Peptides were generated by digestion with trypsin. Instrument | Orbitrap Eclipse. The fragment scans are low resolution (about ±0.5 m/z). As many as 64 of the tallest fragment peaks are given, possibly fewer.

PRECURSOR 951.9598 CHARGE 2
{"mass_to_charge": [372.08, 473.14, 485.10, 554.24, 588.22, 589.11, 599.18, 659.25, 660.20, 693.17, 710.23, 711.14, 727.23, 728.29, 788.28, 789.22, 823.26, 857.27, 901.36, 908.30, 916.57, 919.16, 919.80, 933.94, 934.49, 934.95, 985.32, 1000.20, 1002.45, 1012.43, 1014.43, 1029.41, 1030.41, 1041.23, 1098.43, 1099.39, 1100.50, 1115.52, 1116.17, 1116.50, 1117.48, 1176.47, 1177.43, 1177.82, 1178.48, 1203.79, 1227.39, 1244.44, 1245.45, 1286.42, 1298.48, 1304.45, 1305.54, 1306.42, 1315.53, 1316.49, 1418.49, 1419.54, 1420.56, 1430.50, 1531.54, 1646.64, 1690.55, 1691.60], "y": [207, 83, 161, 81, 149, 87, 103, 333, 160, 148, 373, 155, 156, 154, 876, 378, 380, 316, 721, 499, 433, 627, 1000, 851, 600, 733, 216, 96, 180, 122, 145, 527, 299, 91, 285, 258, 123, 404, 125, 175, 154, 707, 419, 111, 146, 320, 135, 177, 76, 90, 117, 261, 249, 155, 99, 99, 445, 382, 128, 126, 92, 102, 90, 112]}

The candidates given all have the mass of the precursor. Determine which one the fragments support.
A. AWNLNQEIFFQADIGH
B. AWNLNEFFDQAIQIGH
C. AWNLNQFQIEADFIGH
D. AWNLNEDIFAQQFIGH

Answer: C
Matching the b and y ions to the spectrum gives 15 for A, 12 for B, 24 for C and 14 for D.

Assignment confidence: very strong
Fragment matches: 473.14 -> y4 | 588.22 -> y5 | 659.25 -> y6 | 788.28 -> y7 | 901.36 -> y8 | 1029.41 -> y9 | 1176.47 -> y10 | 1304.45 -> y11 | 1418.49 -> y12 | 1531.54 -> y13 | 823.26 -> y14++ | 916.57 -> y15++ | 372.08 -> b3 | 485.10 -> b4 | 599.18 -> b5 | 727.23 -> b6 | 1002.45 -> b8 | 1115.52 -> b9 | 1244.44 -> b10 | 1315.53 -> b11 | 1430.50 -> b12 | 1012.43 -> y9-NH3 | 857.27 -> b7-NH3 | 985.32 -> b8-NH3 | 1098.43 -> b9-NH3 | 1298.48 -> b11-NH3 | 710.23 -> b6-NH3 or y12++ | 660.20 -> y6 isotope | 789.22 -> y7 isotope | 1030.41 -> y9 isotope | 1177.43 -> y10 isotope | 1245.45 -> b10 isotope | 1305.54 -> y11 isotope | 1316.49 -> b11 isotope | 1419.54 -> y12 isotope